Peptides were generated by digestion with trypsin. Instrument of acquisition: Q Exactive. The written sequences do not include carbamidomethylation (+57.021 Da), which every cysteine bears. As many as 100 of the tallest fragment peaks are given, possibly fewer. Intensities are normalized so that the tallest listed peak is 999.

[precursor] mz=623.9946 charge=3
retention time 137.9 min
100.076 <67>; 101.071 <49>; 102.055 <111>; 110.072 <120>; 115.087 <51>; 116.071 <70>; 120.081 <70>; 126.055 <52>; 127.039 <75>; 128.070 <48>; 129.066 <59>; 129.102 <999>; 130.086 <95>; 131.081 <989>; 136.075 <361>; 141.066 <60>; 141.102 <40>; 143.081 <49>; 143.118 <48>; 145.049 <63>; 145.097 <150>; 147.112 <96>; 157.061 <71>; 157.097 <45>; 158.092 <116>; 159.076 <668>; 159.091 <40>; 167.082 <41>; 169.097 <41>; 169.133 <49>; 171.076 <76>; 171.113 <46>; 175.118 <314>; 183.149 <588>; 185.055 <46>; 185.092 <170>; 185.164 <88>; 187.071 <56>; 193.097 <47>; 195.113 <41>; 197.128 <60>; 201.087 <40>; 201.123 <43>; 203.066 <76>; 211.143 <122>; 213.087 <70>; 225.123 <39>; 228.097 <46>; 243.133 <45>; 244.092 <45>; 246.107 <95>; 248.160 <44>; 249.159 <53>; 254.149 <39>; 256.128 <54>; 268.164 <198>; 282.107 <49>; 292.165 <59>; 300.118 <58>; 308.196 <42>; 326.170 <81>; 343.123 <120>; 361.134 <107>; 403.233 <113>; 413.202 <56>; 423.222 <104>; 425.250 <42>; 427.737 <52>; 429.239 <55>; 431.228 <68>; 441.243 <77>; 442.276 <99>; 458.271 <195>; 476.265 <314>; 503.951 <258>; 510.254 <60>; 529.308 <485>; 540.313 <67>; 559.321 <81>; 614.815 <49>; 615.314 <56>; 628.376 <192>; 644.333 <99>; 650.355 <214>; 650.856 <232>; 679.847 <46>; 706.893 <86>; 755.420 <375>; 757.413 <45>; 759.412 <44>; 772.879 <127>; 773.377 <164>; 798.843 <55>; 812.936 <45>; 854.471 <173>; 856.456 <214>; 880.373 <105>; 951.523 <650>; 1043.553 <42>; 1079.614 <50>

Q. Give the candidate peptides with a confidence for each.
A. SASDPIGYKPPIDSPVAR
Match confidence: very high, 99%
Lower-ranked matches: none

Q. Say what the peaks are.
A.
175.118 → y1
442.276 → y4
529.308 → y5
644.333 → y6
757.413 → y7
854.471 → y8
427.737 → y8^2
951.523 → y9
476.265 → y9^2
1079.614 → y10
540.313 → y10^2
650.355 → y12^2
706.893 → y13^2
755.420 → y14^2
812.936 → y15^2
856.456 → y16^2
159.076 → b2
246.107 → b3
361.134 → b4
158.092 → y1-NH3
425.250 → y4-NH3
141.066 → b2-H2O
228.097 → b3-H2O
343.123 → b4-H2O
131.081 → a2
143.118 → internal IG-CO
157.097 → internal SP-CO
167.082 → internal SP-H2O
169.133 → internal PV-CO
171.113 → internal IG
183.149 → internal PI-CO
185.055 → internal SD-H2O
185.092 → internal SP
195.113 → internal PP
197.128 → internal PV
203.066 → internal SD
211.143 → internal PI
213.087 → internal DP
268.164 → internal PIG
282.107 → internal SDP-H2O
292.165 → internal YK
300.118 → internal SDP
308.196 → internal PPI
326.170 → internal DPI
413.202 → internal SDPI
423.222 → internal PPID
431.228 → internal PIGY
510.254 → internal PPIDS
559.321 → internal PIGYK
136.075 → Y immonium
650.856 → y12^2 iso1

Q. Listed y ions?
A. y1, y4, y5, y6, y7, y8, y9, y10, y12, y13, y14, y15 and y16.

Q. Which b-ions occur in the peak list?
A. b2, b3 and b4.